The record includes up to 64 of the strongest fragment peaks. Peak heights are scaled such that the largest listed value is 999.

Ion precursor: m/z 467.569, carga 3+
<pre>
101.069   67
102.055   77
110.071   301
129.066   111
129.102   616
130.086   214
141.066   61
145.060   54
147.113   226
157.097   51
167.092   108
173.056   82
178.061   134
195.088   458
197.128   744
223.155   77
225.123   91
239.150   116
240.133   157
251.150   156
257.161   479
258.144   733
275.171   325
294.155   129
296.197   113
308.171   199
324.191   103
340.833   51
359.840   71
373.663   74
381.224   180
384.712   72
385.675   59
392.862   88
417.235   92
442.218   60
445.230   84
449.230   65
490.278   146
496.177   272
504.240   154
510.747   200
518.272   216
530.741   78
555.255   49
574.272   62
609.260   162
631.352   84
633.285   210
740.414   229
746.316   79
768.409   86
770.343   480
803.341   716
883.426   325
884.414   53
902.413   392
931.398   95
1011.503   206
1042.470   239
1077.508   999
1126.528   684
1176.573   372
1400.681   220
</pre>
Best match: [Gln->pyro-Glu]-QLVGHLHENDQK, 0.99
Modified residues: cyclisation to pyroglutamate on the N-terminus
Molecular formula: C60H93N19O20
Monoisotopic mass: 1399.6844 Da
Matched intensity: 77%
Bonds covered: 10 of 11
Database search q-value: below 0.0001
Organism: Sordaria macrospora
Precursor neutral mass: 1399.685 Da
Annotation:
- 1077.508: y9
- 197.128: a2
- 258.144: y2-NH3
- 1126.528: b10
- 129.102: y1-H2O
- 770.343: y6
- 257.161: y2-H2O
- 195.088: int. GH
- 1176.573: y10
- 275.171: y2
- 883.426: y7
- 110.071: imm(H)
- 496.177: int. HEND
- 740.414: a7
- 147.113: y1
- 518.272: b5
- 130.086: y1-NH3
- 633.285: y5
- 1011.503: b9
- 510.747: y8^2+
- 308.171: int. GHL
- 251.150: int. HL
- 504.240: y4
- 490.278: a5
- 294.155: int. VGH
- 296.197: a3
- 167.092: int. GH-CO
- 324.191: b3
- 225.123: b2
- 392.862: y10^3+
- 768.409: b7
- 631.352: b6
- 445.230: int. GHLH
- 530.741: y9-NH3^2+
- 102.055: imm(E)
- 223.155: int. HL-CO
- 384.712: b7^2+
- 359.840: y9^3+
- 449.230: b8^2+
- 442.218: y7^2+
- 385.675: y6^2+
- 157.097: int. VG
- 555.255: b10-NH3^2+

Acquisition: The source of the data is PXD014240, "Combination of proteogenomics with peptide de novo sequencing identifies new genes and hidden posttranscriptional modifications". The specimen is from Sordaria macrospora. Sample conditions: strain: R19027 (wild type); genotype: wild type; genome: PRJNA391581; material: mycelium; time: 7 days; medium: BMM liquid medium; method: trypsin digestion, pH 8. Digestion enzyme: trypsin.